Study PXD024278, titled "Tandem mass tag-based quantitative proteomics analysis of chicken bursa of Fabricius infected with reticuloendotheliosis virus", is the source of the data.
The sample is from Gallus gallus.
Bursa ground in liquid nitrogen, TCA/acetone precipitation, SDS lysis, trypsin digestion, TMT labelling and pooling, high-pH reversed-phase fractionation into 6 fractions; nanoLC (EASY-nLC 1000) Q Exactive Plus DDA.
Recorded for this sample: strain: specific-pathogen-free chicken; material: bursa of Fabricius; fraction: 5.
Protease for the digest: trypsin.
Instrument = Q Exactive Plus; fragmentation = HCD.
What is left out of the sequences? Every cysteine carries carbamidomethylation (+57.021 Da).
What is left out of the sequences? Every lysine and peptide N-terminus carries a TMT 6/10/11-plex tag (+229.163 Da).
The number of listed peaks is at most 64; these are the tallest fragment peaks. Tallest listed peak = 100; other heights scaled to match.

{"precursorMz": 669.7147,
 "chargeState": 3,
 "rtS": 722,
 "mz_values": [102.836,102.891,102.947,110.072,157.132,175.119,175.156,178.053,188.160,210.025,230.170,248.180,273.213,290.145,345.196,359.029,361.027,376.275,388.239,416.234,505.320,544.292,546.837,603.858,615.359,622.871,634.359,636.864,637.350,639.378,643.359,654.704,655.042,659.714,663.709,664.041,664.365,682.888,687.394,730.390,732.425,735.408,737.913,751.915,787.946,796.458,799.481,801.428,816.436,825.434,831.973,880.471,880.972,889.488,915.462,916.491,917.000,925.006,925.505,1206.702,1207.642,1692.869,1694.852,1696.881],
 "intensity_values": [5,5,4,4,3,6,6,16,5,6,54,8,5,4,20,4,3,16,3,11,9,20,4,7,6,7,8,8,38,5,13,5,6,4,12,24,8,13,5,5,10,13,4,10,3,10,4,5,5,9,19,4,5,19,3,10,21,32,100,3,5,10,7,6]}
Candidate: DAQVSANKTEEK
Match probability: 99%
PTMs: only the fixed ones | Calculated monoisotopic mass: 2006.1253 Da | Precursor error: -1.5 ppm | Matched intensity: 45% | Bonds covered: 11 of 11 | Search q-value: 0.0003 | Observed mass: 2006.122 Da
Assigned peaks:
230.170	tag ion
345.196	b1
376.275	y1
388.239	a2
416.234	b2
505.320	y2
544.292	b3
546.837	y5++
603.858	y6++
634.359	y3
636.864	b8++
639.378	y7++
643.359	b4
663.709	prec-H2O+++
664.041	prec-NH3+++
682.888	y8++
687.394	b9++
730.390	b5
732.425	y9++
735.408	y4
751.915	b10++
787.946	y10-NH3++
796.458	y10++
801.428	b6
816.436	b11++
831.973	y11++
915.462	b7
1206.702	y6